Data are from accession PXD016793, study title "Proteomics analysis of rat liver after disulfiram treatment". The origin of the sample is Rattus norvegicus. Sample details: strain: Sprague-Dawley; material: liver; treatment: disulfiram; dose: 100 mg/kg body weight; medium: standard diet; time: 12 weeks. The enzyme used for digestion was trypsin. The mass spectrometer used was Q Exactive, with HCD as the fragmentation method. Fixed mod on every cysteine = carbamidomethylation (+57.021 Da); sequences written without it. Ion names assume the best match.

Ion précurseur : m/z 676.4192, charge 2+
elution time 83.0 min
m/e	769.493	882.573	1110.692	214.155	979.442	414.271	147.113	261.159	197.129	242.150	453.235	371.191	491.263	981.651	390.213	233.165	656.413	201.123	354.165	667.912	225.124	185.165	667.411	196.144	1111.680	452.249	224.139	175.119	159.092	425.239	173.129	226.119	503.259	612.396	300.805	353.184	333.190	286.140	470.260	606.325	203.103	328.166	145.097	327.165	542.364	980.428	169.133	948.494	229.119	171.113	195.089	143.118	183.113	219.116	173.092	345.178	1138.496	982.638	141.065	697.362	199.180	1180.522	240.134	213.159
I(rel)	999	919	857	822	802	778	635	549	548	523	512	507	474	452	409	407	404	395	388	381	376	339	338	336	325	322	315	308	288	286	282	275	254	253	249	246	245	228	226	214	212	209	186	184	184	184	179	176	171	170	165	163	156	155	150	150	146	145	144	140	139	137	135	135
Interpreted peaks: 147.113 (y1 +K), 414.271 (y4 +PGL), 542.364 (y5 +K), 656.413 (y6 +N), 769.493 (y7 +L), 882.573 (y8 +I), 981.651 (y9 +V), 1110.692 (y10 +E), 612.396 (y11^2 +L), 242.150 (b2 +QL), 371.191 (b3 +E), 470.260 (b4 +V), 224.139 (b2-H2O), 225.124 (b2-NH3), 353.184 (b3-H2O), 354.165 (b3-NH3), 452.249 (b4-H2O), 453.235 (b4-NH3), 214.155 (a2), 667.411 (parent-H2O^2), 667.912 (parent-NH3^2), 143.118 (int GL-CO), 171.113 (int GL), 185.165 (int VI-CO), 201.123 (int EV-CO), 213.159 (int VI), 229.119 (int EV)
Call: QLEVILNKPGLK
Est. probability: 0.99
Formula: C62H110N16O17
Monoisotopic mass: 1350.8235 Da
Mass error: +0.3 ppm
Cleavages seen: 9 of 11
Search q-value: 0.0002
Species: Rattus norvegicus
Measured neutral mass: 1350.824 Da
Stretches of unproven order: P9-L11